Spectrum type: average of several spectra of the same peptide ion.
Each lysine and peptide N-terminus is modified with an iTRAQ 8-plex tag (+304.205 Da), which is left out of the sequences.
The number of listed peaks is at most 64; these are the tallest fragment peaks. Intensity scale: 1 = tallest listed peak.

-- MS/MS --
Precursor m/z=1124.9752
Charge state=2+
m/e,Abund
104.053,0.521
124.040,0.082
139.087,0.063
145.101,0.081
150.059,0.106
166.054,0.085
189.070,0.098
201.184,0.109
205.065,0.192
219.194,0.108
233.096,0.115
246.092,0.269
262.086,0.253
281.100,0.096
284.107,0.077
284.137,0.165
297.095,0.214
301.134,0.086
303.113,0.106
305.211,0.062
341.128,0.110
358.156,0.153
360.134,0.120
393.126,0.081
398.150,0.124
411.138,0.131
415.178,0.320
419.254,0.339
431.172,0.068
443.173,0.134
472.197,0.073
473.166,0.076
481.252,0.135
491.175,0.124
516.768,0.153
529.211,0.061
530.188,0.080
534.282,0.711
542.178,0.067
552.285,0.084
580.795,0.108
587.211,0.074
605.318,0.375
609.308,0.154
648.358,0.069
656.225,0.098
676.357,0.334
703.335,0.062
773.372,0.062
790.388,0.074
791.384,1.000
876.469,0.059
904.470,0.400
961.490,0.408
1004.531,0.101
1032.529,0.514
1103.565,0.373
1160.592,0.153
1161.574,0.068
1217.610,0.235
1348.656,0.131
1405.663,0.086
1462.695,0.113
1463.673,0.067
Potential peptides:
1. NDAADLGAAGGMGGMGGMGGM[+15.9949]M	85%
2. NDAADLGAAGGMGGMGGMGGMM[+15.9949]	10%
Elemental formula: C80[13C]7H145N26[15N]O32S5; Backbone bonds with an ion: 19 of 21
Fragment assignments, taking the likeliest candidate:
791.384	b5
534.282	b2
104.053	Imm-M
1032.529	b8
961.490	b7
904.470	b6
605.318	b3
1103.565	b9
419.254	b1
676.357	b4
246.092	GGM internal
262.086	GGM[+15.9949] internal
1217.610	b11
297.095	y2
205.065	GM[+15.9949] internal
1160.592	b10
1348.656	b12
411.138	y4
233.096	y2-CH4SO
1462.695	b14
150.059	y1
303.113	GGMG internal
1004.531	a8
189.070	GM internal
656.225	y7
1405.663	b13
393.126	y4-H2O
648.358	a4
542.178	y5
773.372	b5-H2O
305.211	cleaved tag
876.469	a6

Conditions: The sample was prepared from Escherichia coli. Fragmentation: HCD.